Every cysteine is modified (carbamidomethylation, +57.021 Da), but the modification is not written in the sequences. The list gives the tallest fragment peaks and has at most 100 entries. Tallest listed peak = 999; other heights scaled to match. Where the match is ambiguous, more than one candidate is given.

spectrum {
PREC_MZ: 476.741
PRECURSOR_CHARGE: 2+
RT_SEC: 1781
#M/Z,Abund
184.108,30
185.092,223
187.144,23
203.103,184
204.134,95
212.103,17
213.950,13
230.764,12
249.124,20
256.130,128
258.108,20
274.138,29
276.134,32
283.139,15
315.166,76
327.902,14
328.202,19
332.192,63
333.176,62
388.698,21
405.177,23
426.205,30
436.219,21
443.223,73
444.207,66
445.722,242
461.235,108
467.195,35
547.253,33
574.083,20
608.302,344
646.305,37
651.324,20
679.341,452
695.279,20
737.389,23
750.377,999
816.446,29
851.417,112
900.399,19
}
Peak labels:
y2	204.134
y3	333.176
y4	461.235
y5	608.302
y6	679.341
y7	750.377
y8	851.417
b2	203.103
b3	274.138
y3-H2O	315.166
y4-H2O	443.223
y4-NH3	444.207
b2-H2O	185.092
b3-H2O	256.130
internal QQ[+0.9840]	258.108
internal FQ	276.134
internal FQQ[+0.9840]	405.177
Best candidate: TTAAFQQ[+0.9840]GK (65%); alternatively TTAAFQ[+0.9840]QGK (35%)
Measured neutral mass: 951.467 Da

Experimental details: The specimen is from Homo sapiens. Conditions of this sample: run type: fraction series; material: cell lysate tryptic digest; method: 2D SCX-RP UHPLC-MS/MS, long gradients; fraction: SCX 10 mM salt step. Protease: trypsin. Fragmentation: HCD.